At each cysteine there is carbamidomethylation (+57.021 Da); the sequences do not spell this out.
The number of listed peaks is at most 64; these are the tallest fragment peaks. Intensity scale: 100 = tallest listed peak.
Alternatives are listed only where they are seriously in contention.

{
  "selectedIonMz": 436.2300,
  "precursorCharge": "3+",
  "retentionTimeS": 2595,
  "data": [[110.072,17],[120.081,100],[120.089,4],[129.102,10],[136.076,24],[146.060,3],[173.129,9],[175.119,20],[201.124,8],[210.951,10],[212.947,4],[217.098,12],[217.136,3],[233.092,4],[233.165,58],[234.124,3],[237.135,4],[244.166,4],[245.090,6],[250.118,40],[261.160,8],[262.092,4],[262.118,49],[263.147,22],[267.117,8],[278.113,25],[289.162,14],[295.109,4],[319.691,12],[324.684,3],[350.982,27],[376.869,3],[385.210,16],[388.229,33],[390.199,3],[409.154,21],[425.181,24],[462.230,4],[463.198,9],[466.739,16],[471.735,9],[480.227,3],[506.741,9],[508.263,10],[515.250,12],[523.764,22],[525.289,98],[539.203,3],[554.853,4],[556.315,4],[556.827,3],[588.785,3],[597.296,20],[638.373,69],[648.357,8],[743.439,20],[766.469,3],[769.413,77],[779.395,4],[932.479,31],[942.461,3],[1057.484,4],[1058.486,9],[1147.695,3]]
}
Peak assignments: H immonium (110.072); F immonium (120.081); Y immonium (136.076); y1+ (175.119); a2+ (233.165); internal FN-CO (234.124); internal HV (237.135); internal NY-CO (250.118); b2+ (261.160); internal FN (262.118); y4++ (263.147); internal YM-CO (267.117); internal NY (278.113); y2+ (289.162); internal YM (295.109); y5++ (319.691); y6++ (385.210); y3+ (388.229); internal NYM (409.154); internal FNY (425.181); y7++ (466.739); y4-NH3+ (508.263); y8-NH3++ (515.250); y8++ (523.764); y4+ (525.289); y9-NH3++ (588.785); y9++ (597.296); y5+ (638.373); y6+ (769.413); y7+ (932.479)
ID: IFNYMIHVNR [0.99]
Modified residues: none; Source protein: Nuclear envelope integral membrane protein 2 (NEMP2, A6NFY4); Location: 138-147

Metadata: The sample is from Homo sapiens. Peptides were generated by digestion with trypsin. Fragmentation was carried out by HCD.